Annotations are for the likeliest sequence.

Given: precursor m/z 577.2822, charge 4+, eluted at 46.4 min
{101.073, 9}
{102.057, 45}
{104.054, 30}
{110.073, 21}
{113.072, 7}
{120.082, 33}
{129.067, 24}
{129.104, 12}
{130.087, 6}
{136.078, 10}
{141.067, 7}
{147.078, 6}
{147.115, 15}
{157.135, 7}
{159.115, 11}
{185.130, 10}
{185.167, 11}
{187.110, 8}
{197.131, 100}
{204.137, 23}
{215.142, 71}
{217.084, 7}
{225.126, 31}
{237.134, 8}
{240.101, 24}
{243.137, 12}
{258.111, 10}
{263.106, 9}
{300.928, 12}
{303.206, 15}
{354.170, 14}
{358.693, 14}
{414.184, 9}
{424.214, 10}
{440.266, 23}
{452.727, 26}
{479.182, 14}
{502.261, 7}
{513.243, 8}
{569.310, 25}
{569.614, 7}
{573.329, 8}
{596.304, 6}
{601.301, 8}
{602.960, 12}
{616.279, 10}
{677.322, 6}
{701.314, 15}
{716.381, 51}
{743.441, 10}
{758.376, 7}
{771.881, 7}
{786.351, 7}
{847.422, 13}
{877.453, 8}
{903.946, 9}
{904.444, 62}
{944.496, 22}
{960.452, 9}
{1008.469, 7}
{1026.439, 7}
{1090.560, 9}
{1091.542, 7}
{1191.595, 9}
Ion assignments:
101.073 → imm(Q)
102.057 → a1
104.054 → imm(M)
110.073 → imm(H)
120.082 → imm(F)
129.104 → y1-H2O
130.087 → y1-NH3
136.078 → imm(Y)
147.115 → y1
187.110 → y2-NH3
204.137 → y2
215.142 → a2
225.126 → b2-H2O
240.101 → internal EQ-H2O
243.137 → b2
258.111 → internal EQ
303.206 → y3
354.170 → b3-H2O
358.693 → y6²⁺
414.184 → internal FEH
424.214 → y7²⁺
440.266 → y4
452.727 → y8²⁺
502.261 → y9²⁺
569.310 → y5
596.304 → y11²⁺
602.960 → y16³⁺
716.381 → y6
771.881 → y14²⁺
847.422 → y7
903.946 → y16²⁺
904.444 → y8
1191.595 → y11
Possible identities:
#1 ELEQTYDHVTSVGMFEHVGK | near certain, 99%
Precursor mass error: +13.5 ppm
Bond coverage: 13 of 19
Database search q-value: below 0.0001
Measured neutral mass: 2305.100 Da
Residues whose order the peaks leave open: E1-L2, E3-Q4, T5-Y6, D7-V9, T10-S11

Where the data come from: Sample details: material: bacterial cells; medium: meat simulation medium; time: exponential growth phase. Digested with trypsin. The measurements used Q Exactive HF-X as the mass spectrometer and HCD for fragmentation.